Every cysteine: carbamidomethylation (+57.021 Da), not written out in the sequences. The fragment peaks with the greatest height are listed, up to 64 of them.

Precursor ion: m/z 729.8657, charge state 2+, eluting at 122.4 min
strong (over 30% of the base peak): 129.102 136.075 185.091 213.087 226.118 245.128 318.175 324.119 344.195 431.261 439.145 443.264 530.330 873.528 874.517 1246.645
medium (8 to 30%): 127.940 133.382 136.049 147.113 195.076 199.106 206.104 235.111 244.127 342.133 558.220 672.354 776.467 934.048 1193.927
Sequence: DPEN[Ammonia-loss]FPFVVLGNK, 0.75; another sequence or form, 0.25
Observed mass: 1457.717 Da
Assigned peaks:
129.102 y1-H2O
431.261 y4
318.175 y3
530.330 y5
344.195 int PFV
873.528 y8
213.087 b2
245.128 int FP
185.091 a2
324.119 b3-H2O
439.145 b4
1246.645 y11
443.264 int PFVV
672.354 y12^2+
195.076 b2-H2O
776.467 y7
342.133 b3
244.127 y2-NH3
147.113 y1

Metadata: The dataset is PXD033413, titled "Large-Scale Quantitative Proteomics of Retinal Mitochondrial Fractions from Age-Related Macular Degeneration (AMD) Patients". Organism of origin: Homo sapiens. Digestion of the proteins employed trypsin. Data were collected on Orbitrap Fusion Lumos.